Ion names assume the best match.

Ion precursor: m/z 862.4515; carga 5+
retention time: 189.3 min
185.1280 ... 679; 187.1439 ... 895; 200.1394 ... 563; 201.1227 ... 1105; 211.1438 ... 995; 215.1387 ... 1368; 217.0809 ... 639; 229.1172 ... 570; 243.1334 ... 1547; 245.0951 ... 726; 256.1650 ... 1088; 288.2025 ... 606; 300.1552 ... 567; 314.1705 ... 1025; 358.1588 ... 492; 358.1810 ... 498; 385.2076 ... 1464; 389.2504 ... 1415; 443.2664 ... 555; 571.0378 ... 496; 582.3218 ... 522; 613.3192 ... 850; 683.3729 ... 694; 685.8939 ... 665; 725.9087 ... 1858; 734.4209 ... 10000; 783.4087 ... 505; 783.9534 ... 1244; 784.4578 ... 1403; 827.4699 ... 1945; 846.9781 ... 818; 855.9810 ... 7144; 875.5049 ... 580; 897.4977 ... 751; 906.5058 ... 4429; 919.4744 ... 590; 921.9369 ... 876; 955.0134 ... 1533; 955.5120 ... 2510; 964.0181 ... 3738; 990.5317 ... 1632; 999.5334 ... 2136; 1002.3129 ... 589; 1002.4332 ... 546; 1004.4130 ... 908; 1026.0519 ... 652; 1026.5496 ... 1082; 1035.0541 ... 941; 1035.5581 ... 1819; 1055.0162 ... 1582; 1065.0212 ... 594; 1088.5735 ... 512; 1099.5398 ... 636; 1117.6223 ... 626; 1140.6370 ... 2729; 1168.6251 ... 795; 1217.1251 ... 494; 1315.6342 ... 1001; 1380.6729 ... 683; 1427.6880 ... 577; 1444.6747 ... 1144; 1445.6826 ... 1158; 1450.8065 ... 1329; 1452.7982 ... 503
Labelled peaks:
int. AI: 185.1280
int. TL-CO: 187.1439
int. LD-CO: 201.1227
int. TL: 215.1387
int. DT: 217.0809
int. LD: 229.1172
int. IE: 243.1334
b3: 256.1650
y2: 288.2025
int. DLA: 300.1552
int. AIE: 314.1705
int. ELD: 358.1588
b4: 385.2076
y3: 389.2504
b6: 613.3192
y11²⁺: 685.8939
y12-NH3²⁺: 725.9087
y12²⁺: 734.4209
y13²⁺: 783.9534
y13²⁺ M+1: 784.4578
y14²⁺: 827.4699
y15-H2O²⁺: 846.9781
y15²⁺: 855.9810
y7: 875.5049
y16-H2O²⁺: 897.4977
y16²⁺: 906.5058
y17-H2O²⁺: 955.0134
y17-H2O²⁺ M+1: 955.5120
y17²⁺: 964.0181
y18-H2O²⁺: 990.5317
y18²⁺: 999.5334
y19-H2O²⁺: 1026.0519
y19-NH3²⁺: 1026.5496
y19²⁺: 1035.0541
y19²⁺ M+1: 1035.5581
b20-H2O²⁺: 1055.0162
y9: 1117.6223
y22-H2O²⁺: 1168.6251
b12: 1315.6342
b13-CH4SO: 1380.6729
b13: 1444.6747
b13 M+1: 1445.6826
y12-NH3: 1450.8065
Match: AAIELDLFSHM(+15.99)AEGPKDLATLAADTGSVPPRLEMLLETLR (confidence 0.90)
Precursor mass error: +0.7 ppm
Share of listed intensity explained: 82%
Backbone bonds with an ion: 18 of 39
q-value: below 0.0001
Taxon: Chlorobaculum tepidum
Measured neutral mass: 4307.221 Da

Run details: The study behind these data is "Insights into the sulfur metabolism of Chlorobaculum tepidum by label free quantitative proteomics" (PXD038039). The sample material stems from Chlorobaculum tepidum TLS. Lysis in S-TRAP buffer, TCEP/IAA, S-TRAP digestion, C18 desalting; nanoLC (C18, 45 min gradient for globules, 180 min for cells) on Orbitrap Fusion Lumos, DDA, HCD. enzyme=trypsin. The fragmentation method was HCD.